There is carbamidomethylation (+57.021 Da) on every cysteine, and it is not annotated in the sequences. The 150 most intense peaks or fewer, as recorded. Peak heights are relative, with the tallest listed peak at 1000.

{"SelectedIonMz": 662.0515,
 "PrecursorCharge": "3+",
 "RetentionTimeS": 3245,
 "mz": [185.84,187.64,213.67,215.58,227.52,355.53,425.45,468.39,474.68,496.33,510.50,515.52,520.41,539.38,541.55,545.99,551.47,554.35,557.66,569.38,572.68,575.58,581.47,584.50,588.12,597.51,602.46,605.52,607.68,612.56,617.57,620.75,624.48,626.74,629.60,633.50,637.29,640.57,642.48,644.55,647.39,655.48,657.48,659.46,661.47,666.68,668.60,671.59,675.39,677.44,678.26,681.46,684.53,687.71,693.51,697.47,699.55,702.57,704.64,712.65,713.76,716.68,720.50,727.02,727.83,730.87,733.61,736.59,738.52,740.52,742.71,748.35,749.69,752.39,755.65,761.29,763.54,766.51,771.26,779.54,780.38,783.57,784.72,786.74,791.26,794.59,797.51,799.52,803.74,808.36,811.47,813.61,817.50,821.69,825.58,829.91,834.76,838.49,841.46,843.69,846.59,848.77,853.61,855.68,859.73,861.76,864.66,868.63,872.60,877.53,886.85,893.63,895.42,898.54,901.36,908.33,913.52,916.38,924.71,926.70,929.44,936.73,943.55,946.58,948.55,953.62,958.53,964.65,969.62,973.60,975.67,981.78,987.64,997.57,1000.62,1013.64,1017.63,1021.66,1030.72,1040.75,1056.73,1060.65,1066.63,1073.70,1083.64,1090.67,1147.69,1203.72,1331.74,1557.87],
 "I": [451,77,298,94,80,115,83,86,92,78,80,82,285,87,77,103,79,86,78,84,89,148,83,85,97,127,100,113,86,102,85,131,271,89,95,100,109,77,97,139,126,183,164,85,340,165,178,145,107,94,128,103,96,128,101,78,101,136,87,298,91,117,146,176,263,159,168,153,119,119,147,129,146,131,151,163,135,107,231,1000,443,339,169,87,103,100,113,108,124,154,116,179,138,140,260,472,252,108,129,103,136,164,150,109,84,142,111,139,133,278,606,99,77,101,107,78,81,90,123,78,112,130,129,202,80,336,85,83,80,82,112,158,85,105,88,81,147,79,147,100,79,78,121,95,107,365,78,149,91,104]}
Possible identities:
#1 LVLTPEQLHQLHTRLVS [0.99]
Formula: C89H150N26O25 | Monoisotopic mass: 1983.1265 Da | Mass error: +3.1 ppm | Explained intensity: 22% | Backbone bonds with an ion: 11 of 16 | Protein match: Dynactin subunit 1 (DCTN1, A0ABM5GKY1) | Measured neutral mass: 1983.133 Da | Order not fixed by the main ion series: L1-V2, T13-S17
Fragment ions:
mz,ion
575.58,y5
712.65,y6
825.58,y7
953.62,y8
1090.67,y9
545.99,y9 2+
1203.72,y10
602.46,y10 2+
1331.74,y11
666.68,y11 2+
730.87,y12 2+
1557.87,y13
779.54,y13 2+
829.91,y14 2+
886.85,y15 2+
763.54,b7-H2O
496.33,a5
713.76,y6 isotope

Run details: Species: Pogona vitticeps. The digest was prepared with trypsin. The spectra were recorded on Orbitrap Fusion Lumos. The fragment scans are low resolution (about ±0.5 m/z).